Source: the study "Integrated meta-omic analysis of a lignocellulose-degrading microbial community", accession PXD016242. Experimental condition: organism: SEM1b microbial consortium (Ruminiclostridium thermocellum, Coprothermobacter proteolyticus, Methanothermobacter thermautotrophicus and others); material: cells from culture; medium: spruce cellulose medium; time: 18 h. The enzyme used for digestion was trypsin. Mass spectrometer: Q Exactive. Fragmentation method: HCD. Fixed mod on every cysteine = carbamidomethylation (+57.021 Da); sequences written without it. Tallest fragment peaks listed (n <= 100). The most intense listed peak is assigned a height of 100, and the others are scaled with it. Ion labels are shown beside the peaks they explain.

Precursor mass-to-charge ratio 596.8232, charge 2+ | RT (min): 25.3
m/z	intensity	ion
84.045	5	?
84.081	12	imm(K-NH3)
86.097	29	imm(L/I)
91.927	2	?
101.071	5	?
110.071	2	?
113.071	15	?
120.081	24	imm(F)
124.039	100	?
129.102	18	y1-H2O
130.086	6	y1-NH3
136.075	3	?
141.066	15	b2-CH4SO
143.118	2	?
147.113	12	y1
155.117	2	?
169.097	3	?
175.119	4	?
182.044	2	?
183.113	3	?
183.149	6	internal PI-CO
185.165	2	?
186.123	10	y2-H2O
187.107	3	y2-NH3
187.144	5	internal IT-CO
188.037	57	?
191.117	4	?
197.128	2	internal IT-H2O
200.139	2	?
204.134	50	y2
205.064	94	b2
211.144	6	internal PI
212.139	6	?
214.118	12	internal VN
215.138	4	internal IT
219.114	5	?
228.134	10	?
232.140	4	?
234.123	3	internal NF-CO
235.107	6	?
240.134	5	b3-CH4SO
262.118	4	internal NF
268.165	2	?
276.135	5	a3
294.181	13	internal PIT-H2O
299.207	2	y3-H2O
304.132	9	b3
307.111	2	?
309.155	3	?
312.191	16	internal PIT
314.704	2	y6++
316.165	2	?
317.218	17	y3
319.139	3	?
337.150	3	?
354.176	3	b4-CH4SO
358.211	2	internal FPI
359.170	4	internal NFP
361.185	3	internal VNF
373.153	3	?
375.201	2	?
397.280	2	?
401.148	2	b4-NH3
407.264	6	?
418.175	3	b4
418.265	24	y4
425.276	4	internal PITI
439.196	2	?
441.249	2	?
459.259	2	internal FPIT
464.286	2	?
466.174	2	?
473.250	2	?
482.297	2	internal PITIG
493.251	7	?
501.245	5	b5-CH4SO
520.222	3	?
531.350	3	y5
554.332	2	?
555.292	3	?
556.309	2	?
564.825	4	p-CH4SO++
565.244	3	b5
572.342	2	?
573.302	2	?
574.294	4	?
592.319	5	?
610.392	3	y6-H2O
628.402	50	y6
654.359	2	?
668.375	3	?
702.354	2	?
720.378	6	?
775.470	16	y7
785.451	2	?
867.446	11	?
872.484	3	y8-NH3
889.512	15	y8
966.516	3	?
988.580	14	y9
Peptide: GM[Oxidation]VNFPITIGK
How sure: 0.99
Modifications: oxidation on M2
Calculated mass: 1191.6322 Da
Precursor mass error: -0.3 ppm
Explained intensity: 62%
Cleavages seen: 9 of 10
Species: Acetivibrio thermocellus
Precursor neutral mass: 1191.632 Da
Stretches of unproven order: G1-M2